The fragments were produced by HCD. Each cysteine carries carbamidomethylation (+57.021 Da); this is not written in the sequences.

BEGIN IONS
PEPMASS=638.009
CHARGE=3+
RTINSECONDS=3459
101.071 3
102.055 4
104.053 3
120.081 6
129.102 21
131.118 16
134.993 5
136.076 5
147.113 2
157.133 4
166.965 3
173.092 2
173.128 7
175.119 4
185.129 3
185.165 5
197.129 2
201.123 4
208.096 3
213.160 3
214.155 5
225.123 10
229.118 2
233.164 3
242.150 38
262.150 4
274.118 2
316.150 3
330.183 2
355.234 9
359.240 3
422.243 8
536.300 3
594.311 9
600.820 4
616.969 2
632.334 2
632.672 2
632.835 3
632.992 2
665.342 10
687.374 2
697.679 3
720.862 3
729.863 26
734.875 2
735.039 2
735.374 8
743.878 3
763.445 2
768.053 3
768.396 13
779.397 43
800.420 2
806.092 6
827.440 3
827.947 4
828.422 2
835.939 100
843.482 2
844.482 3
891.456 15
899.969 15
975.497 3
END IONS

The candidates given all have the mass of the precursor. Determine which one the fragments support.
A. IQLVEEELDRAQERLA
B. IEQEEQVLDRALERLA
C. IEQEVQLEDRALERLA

Candidate A, IQLVEEELDRAQERLA. b and y ions with a match: 13 for A, 2 for B and 2 for C.

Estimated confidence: 99%
Assignments:
101.071 → Imm-Q
102.055 → Imm-E
185.129 → y2-H2O
185.165 → int LV-CO
201.123 → int VE-CO
213.160 → int LV
214.155 → a2
225.123 → b2-NH3
229.118 → int VE
242.150 → b2
355.234 → b3
359.240 → y3
422.243 → y7++
536.300 → y9++
600.820 → y10++
632.334 → precursor-NH3+++
632.672 → precursor-NH3+++ isotope
665.342 → y11++
687.374 → y6
720.862 → y12-H2O++
729.863 → y12++
768.396 → b13-H2O++
779.397 → y13++
835.939 → y14++
843.482 → y7
891.456 → y15-NH3++
899.969 → y15++